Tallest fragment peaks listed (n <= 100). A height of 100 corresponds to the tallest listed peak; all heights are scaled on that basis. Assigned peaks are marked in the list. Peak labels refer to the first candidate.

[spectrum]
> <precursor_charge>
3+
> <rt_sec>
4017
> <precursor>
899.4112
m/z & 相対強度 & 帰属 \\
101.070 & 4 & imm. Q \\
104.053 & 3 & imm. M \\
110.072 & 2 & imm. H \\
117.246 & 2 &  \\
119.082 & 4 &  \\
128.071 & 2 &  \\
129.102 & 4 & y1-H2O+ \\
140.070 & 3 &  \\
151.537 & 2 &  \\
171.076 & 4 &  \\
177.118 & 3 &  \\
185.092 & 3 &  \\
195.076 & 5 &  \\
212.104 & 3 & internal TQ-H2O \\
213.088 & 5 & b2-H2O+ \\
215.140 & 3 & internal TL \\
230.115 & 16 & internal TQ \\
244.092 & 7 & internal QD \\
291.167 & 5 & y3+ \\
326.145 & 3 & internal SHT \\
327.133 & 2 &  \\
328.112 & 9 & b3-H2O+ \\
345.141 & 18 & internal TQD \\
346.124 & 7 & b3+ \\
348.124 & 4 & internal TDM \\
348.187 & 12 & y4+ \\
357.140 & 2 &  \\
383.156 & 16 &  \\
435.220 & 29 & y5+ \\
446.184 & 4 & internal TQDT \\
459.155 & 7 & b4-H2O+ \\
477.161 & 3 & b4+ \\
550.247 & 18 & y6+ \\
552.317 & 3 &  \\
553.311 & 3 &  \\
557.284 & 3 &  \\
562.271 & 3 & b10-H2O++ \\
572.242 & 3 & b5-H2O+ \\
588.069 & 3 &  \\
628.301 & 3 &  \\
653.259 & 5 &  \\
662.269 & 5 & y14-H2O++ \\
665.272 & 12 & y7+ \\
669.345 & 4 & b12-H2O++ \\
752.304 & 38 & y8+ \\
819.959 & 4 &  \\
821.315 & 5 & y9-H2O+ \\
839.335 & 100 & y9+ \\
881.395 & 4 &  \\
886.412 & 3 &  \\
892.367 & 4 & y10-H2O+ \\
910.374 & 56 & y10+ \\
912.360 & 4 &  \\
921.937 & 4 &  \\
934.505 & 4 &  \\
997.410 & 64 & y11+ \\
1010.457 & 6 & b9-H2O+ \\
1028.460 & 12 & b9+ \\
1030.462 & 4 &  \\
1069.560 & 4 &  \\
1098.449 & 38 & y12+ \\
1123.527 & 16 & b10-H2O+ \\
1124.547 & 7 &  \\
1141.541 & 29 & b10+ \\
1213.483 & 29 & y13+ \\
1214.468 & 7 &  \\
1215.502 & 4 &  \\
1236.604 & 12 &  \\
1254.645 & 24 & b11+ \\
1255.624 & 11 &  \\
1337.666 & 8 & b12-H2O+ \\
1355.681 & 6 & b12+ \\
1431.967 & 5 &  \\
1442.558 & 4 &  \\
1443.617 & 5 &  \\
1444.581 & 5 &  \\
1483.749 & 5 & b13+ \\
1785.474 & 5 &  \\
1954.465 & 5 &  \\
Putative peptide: ETDMLLSHTLLTQDTSASSDDSGGSK 99%
Formula: C108H178N30O48S | Monoisotopic mass: 2695.2130 Da | Mass error: -0.5 ppm | Share of listed intensity explained: 79% | Bonds covered: 17 of 25 | From protein: Dynein axonemal heavy chain 7 (Dhc36C, Q9VJC6) | Protein positions: 3710-3735 | Precursor neutral mass: 2695.212 Da

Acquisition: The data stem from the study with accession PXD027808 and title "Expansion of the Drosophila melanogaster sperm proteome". The sample under study is from Drosophila melanogaster. Digested with trypsin. Acquired on Q Exactive.